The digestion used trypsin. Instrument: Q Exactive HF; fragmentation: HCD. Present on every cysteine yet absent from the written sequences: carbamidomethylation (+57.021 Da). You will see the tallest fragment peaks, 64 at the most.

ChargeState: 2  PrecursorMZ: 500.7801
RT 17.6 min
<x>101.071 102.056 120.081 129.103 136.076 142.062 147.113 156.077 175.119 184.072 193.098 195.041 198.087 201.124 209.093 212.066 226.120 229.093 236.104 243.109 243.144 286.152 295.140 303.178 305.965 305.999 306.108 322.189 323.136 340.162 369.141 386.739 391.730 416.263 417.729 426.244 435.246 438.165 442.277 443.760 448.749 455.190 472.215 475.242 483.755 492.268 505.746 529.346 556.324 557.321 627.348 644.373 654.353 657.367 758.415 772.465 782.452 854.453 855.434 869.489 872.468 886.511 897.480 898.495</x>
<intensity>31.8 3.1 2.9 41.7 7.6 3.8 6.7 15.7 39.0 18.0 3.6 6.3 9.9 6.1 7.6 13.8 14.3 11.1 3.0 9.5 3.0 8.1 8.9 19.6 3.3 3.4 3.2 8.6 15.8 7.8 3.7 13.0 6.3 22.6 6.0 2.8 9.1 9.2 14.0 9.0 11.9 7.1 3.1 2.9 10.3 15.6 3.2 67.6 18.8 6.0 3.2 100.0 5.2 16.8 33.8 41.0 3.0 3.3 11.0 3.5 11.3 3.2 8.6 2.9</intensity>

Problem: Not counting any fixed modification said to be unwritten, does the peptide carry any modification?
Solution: No, nothing to report.

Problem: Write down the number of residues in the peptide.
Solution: A total of 8 residues.

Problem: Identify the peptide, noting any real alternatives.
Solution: NNKDLIQR (0.99)

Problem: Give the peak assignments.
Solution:
101.071 imm Q
175.119 y1
212.066 b2-NH3
229.093 b2
243.144 int NK
286.152 y2-NH3
303.178 y2
340.162 b3-NH3
386.739 y6 2+
416.263 y3
435.246 y7-NH3 2+
443.760 y7 2+
455.190 b4-NH3
472.215 b4
492.268 precursor-NH3 2+
529.346 y4
627.348 y5-NH3
644.373 y5
772.465 y6
869.489 y7-NH3
886.511 y7

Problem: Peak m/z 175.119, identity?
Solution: That peak, m/z 175.119, is y1: the last residue (R), charge 1+.